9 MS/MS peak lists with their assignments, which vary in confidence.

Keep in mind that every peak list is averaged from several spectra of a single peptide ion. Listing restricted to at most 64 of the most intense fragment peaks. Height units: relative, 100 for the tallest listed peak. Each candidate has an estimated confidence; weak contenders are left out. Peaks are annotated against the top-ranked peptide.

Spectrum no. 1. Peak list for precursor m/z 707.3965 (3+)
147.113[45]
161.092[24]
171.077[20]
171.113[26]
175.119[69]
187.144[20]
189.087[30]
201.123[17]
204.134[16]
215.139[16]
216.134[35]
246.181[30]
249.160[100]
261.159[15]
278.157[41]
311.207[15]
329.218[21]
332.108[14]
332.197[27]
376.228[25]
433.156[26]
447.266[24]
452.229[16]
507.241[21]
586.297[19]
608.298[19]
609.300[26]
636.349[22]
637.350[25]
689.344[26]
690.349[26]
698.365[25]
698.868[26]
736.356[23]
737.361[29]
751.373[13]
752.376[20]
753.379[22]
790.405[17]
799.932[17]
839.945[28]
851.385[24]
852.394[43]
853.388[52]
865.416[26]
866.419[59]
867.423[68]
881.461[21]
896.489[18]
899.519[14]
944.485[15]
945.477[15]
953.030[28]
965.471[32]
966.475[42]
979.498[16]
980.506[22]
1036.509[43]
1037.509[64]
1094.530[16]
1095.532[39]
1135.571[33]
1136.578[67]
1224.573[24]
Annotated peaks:
147.113,y_1 +K
246.181,y_2 +V
899.519,y_7
839.945,y_14^2
896.489,y_15^2 +I
953.030,y_16^2 +L
216.134,b_2 +SK
329.218,b_3 +L
799.932,b_14^2
881.461,b_15^2 +Y
698.868,y_12-17^2
311.207,b_3-18
Putative peptide: SKLIHQGEKAETLYYIVK (good, 90%)

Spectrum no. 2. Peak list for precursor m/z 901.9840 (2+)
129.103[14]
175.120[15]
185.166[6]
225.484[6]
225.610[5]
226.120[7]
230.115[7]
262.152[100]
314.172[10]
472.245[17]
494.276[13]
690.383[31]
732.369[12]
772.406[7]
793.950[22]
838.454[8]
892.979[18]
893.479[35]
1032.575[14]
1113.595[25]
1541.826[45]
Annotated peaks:
175.120,y_1 +R
262.152,y_2 +S
690.383,y_6
1032.575,y_9 +VKD
793.950,y_14^2
1113.595,b_10
1541.826,b_14
892.979,p-18^2
893.479,p-17^2
Putative peptide: SEIGRLDVKDIVTDSR (good, 90%)

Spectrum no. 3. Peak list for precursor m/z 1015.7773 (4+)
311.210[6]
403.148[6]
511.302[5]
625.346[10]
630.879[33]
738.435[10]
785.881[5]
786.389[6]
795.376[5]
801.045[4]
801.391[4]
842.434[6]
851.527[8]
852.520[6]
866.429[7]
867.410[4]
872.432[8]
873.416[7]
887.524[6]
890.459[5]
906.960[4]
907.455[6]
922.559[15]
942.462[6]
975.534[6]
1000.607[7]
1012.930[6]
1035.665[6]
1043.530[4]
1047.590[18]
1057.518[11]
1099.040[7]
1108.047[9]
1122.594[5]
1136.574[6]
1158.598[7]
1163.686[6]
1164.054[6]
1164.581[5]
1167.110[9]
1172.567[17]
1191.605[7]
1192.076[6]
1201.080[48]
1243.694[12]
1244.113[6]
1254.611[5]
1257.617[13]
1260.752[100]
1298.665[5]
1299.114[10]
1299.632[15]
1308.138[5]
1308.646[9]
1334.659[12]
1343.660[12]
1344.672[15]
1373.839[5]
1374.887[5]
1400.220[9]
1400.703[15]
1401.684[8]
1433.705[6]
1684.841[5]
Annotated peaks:
511.302,y_4
852.520,y_7 +LLN[Deamidated]
1158.598,y_32^3
403.148,b_4
1191.605,b_11
1433.705,b_13 +LE
785.881,b_14^2 +H
842.434,b_15^2 +I
906.960,b_16^2 +E
942.462,b_17^2 +A
1057.518,b_19^2 +TE
1108.047,b_20^2 +T
1172.567,b_21^2 +E
1201.080,b_22^2 +G
801.045,b_22^3
1257.617,b_23^2 +I
1308.138,b_24^2 +T
872.432,b_24^3
1343.660,b_25^2 +A
1400.220,b_26^2 +L
1099.040,b_20-18^2
1164.054,b_21-17^2
1192.076,b_22-18^2
1299.114,b_24-18^2
1299.632,b_24-17^2
1334.659,b_25-18^2
786.389,b_14^2 13C
801.391,b_22^3 13C
907.455,b_16^2 13C
1308.646,b_24^2 13C
1400.703,b_26^2 13C
Putative peptide: SEADIAAEFTRLEHIEATETEGITALPGAIALLN[Deamidated]HLNK (fair, 80%); SEADIAAEFTRLEHIEATETEGITALPGAIALLNHLN[Deamidated]K (speculative, 10%)

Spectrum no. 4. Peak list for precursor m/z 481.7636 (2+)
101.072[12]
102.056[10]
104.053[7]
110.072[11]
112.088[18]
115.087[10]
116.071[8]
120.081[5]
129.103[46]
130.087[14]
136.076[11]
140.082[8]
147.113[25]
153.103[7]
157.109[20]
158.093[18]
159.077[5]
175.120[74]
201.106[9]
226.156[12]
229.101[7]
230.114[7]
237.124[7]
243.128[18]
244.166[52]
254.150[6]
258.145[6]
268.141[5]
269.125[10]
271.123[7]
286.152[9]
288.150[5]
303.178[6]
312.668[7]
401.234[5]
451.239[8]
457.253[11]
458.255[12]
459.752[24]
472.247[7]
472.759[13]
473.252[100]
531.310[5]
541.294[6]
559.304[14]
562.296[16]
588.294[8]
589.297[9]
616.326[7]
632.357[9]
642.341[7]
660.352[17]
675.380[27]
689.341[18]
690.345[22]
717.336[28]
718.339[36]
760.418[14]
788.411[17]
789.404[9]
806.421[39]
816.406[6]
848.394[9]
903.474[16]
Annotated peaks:
175.120,y_1 +R
303.178,y_2 +Q
562.296,y_5 +GTT
675.380,y_6 +L
806.421,y_7 +M
288.150,b_2 +RM
401.234,b_3 +L
458.255,b_4 +G
559.304,b_5 +T
660.352,b_6 +T
788.411,b_7 +Q
157.109,y_1-18
158.093,y_1-17
286.152,y_2-17
271.123,b_2-17
541.294,b_5-18
642.341,b_6-18
531.310,a_5
632.357,a_6
760.418,a_7
472.759,p-18^2
473.252,p-17^2
159.077,GT internal
230.114,TQ internal
101.072,immonium Q
104.053,immonium M
112.088,immonium R-17
789.404,b_7 13C
Putative peptide: RMLGTTQR (firm, 99%)

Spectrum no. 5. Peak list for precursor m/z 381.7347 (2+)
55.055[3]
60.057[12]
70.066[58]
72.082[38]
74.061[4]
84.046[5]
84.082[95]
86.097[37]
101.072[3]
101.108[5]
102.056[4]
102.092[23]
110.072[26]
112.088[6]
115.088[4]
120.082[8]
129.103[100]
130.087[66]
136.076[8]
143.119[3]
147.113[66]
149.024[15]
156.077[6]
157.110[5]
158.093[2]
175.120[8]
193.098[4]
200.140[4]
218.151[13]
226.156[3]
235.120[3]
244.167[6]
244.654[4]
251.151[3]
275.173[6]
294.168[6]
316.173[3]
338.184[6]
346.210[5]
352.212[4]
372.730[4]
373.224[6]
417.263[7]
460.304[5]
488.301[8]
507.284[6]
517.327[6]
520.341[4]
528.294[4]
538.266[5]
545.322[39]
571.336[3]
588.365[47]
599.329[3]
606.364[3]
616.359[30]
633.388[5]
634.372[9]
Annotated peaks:
147.113,y_1 +K
218.151,y_2 +A
275.173,y_3 +G
346.210,y_4 +A
606.364,y_6 +FI
417.263,b_3 +RFI
488.301,b_4 +A
244.654,b_4^2
545.322,b_5 +G
616.359,b_6 +A
129.103,y_1-18
130.087,y_1-17
200.140,y_2-18
528.294,b_5-17
599.329,b_6-17
460.304,a_4
517.327,a_5
588.365,a_6
372.730,p-18^2
373.224,p-17^2
84.082,immonium K-17
86.097,immonium L/I
101.108,immonium K
112.088,immonium R-17
120.082,immonium F
Putative peptide: RFIAGAK (firm, 99%)

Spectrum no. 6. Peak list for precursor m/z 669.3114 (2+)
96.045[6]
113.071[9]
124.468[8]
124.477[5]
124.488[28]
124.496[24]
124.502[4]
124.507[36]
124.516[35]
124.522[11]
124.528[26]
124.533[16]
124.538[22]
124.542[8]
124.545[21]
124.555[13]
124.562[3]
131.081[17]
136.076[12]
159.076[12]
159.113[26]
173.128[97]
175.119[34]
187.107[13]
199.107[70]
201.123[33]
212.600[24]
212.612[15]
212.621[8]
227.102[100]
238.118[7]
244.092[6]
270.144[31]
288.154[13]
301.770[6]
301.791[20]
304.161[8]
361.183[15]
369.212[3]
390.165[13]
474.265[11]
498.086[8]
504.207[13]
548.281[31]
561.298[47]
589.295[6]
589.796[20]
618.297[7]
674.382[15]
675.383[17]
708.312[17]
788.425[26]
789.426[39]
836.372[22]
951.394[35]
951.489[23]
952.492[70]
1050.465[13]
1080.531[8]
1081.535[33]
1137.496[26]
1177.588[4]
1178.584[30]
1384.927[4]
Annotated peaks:
175.119,y_1 +R
304.161,y_2 +E
548.281,y_4 +PF
708.312,y_5 +C[Carbamidomethyl]
836.372,y_6 +Q
951.394,y_7 +D
1050.465,y_8 +V
1137.496,y_9 +S
201.123,b_2 +SL
288.154,b_3 +S
270.144,b_3-18
369.212,b_4-18
173.128,a_2
Putative peptide: SLSVDQC[Carbamidomethyl]PFER (firm, 99%)

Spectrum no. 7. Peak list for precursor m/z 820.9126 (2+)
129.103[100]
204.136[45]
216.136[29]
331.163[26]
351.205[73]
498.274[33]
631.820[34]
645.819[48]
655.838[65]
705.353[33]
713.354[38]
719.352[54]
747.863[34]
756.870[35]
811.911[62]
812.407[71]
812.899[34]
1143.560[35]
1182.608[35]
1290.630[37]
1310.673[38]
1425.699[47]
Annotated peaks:
204.136,y_2 +GK
351.205,y_3 +F
498.274,y_4 +F
1182.608,y_9
1310.673,y_11 +GA
655.838,y_11^2
1425.699,y_12 +D
713.354,y_12^2
216.136,b_2 +SK
331.163,b_3 +D
1143.560,b_10
1290.630,b_11 +F
645.819,b_11^2
719.352,b_12^2 +F
747.863,b_13^2 +G
129.103,y_1-18
811.911,p-18^2
812.407,p-17^2
812.899,p-17^2 13C
Putative peptide: SKDGAYVREHFFGK (firm, 99%)

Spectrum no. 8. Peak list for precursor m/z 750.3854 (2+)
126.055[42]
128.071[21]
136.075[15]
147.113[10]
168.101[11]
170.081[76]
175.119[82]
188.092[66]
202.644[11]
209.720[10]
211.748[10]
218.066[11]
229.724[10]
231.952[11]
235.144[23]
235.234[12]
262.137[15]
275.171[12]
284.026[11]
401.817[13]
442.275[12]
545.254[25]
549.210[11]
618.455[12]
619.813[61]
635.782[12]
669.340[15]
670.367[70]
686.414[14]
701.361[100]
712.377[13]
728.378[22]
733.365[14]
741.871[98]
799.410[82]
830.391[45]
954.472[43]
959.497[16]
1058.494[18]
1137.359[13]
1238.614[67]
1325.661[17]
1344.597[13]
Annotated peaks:
175.119,y_1 +R
442.275,y_4 +PVA
670.367,y_6 +PM
799.410,y_7 +E
701.361,b_6
830.391,b_7 +E
1058.494,b_9 +PM
1325.661,b_12 +PVA
741.871,p-17^2
Putative peptide: RTLQSDEPMPVAR (good, 90%)

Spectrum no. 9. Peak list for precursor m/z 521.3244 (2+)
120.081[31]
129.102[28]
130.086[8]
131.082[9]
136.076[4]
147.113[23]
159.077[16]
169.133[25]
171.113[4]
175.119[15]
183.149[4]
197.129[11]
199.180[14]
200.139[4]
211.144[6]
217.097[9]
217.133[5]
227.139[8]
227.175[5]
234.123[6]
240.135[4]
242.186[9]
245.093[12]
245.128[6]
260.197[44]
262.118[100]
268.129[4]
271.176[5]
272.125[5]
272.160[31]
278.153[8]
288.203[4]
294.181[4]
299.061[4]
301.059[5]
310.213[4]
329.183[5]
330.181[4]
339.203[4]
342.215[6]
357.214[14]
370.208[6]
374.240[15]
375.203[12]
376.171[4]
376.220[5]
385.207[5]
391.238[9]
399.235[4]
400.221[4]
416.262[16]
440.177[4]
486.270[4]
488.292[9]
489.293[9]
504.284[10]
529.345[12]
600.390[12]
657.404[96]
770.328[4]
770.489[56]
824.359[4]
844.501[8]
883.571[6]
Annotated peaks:
175.119,y_1 +R
288.203,y_2 +L
416.262,y_4 +GA
529.345,y_5 +I
657.404,y_7 +GA
770.489,y_8 +I
883.571,y_9 +I
159.077,b_2 +SA
272.160,b_3 +I
271.176,y_2-17
342.215,y_3-17
399.235,y_4-17
131.082,a_2
Putative peptide: SAIIGAIGALR (firm, 99%)

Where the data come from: Sample from Escherichia coli. Precursor fragmentation: HCD.